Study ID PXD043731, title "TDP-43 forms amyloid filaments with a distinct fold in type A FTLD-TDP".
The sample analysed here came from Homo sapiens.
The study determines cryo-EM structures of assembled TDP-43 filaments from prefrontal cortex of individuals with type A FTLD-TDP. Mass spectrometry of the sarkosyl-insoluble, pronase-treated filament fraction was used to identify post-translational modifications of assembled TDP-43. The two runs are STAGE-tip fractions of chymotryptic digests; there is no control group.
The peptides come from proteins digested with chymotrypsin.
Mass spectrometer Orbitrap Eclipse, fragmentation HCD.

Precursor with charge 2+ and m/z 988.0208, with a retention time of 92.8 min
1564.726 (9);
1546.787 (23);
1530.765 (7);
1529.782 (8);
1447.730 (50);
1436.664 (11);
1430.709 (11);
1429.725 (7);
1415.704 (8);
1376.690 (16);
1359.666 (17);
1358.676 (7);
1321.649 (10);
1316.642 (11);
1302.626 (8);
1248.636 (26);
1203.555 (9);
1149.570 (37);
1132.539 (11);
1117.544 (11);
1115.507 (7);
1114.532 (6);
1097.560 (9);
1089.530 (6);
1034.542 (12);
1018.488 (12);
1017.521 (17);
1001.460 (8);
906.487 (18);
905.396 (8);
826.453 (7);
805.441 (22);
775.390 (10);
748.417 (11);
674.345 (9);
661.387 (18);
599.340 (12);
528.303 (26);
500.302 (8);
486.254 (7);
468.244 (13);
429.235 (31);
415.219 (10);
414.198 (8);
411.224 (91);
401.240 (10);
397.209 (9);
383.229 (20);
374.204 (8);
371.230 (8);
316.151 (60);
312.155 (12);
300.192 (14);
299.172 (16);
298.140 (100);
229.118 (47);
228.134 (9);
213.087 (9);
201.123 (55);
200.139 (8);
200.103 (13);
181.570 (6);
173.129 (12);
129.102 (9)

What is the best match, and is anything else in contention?
DISIVAQVDQTGSKSSNLL
Probability correct: 99%
Not ruled out: -

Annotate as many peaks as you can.
298.140 b3-18 | 411.224 b4-18 | 316.151 b3 | 201.123 a2 | 1447.730 y14 | 229.118 b2 | 1149.570 y11 | 429.235 b4 | 528.303 b5 | 1248.636 y12 | 1546.787 y15 | 805.441 y8 | 661.387 y6 | 906.487 y9 | 1359.666 y13-17 | 1017.521 y10-17 | 1376.690 y13 | 299.172 int. VAQ | 300.192 int. SIV | 200.103 int. AQ | 1034.542 y10 | 599.340 b6 | 1132.539 y11-17 | 1430.709 y14-17 | 748.417 y7 | 401.240 a4 | 228.134 int. QV | 371.230 int. SIVA | 200.139 int. QV-28 | 414.198 int. AQVD | 1529.782 b15 | 374.204 int. TGSK | 826.453 b8 | 1429.725 y14-18 | 1358.676 y13-18

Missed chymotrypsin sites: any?
It contains 1, located after L18.